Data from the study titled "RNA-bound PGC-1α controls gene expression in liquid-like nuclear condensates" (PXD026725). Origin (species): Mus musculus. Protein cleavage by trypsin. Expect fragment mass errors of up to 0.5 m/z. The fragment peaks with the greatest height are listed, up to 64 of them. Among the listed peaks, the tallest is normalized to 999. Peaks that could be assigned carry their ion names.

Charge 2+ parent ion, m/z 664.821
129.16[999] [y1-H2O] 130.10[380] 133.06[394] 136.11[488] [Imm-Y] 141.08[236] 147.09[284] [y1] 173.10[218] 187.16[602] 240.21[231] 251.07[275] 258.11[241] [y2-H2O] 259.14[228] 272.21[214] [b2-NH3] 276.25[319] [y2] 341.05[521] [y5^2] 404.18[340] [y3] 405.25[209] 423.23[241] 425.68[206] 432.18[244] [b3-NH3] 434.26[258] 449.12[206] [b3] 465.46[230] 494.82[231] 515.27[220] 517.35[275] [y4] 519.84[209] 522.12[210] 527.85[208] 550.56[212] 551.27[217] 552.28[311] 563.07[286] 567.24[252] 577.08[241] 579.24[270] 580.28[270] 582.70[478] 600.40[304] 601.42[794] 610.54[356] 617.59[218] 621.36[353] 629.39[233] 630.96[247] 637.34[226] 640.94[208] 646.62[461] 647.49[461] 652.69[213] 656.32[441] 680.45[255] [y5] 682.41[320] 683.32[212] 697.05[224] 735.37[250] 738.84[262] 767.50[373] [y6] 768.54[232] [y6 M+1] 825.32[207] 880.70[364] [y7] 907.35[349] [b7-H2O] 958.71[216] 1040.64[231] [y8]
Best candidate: QC[Carbamidomethyl]C[Carbamidomethyl]ISYLKEK
Estimated confidence: high
Other contenders: -
Molecular formula: C56H93N15O18S2
Explained intensity: 30%
Bonds covered: 8 of 9
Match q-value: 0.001
Protein: Fibulin-2 (Fbln2, P37889)
Neutral mass: 1327.627 Da